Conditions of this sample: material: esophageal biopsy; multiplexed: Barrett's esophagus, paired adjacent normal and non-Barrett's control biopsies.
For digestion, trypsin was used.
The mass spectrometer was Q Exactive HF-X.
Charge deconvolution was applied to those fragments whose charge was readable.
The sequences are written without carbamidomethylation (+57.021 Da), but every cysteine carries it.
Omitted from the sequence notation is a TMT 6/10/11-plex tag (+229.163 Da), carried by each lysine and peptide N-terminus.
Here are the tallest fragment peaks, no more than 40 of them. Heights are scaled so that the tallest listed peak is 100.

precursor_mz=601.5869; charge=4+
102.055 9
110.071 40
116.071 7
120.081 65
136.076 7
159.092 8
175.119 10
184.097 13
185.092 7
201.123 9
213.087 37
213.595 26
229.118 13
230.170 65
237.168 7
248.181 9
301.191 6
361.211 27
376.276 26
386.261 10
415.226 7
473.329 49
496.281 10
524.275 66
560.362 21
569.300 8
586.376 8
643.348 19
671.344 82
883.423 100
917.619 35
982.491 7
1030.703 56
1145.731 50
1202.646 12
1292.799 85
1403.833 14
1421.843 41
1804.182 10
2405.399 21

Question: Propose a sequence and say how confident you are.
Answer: MYFPDVEFDIKSPK 99%

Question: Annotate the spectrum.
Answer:
376.276  y1
473.329  y2
237.168  y2++
560.362  y3
917.619  y4
1030.703  y5
1145.731  y6
1292.799  y7
1421.843  y8
361.211  b1
524.275  b2
671.344  b3
883.423  b5
982.491  b6
1403.833  y8-H2O
496.281  a2
643.348  a3
185.092  internal SP
201.123  internal VE-CO
213.087  internal PD
229.118  internal VE
586.376  internal DIK
102.055  immonium E
120.081  immonium F
136.076  immonium Y
230.170  intact tag

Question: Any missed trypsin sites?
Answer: The peptide has 1, after K11.

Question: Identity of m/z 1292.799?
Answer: The ion observed at m/z 1292.799 is y7. It represents the last 7 residues (FDIKSPK), charge 1+.

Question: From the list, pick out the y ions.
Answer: y1, y2, y3, y4, y5, y6, y7 and y8.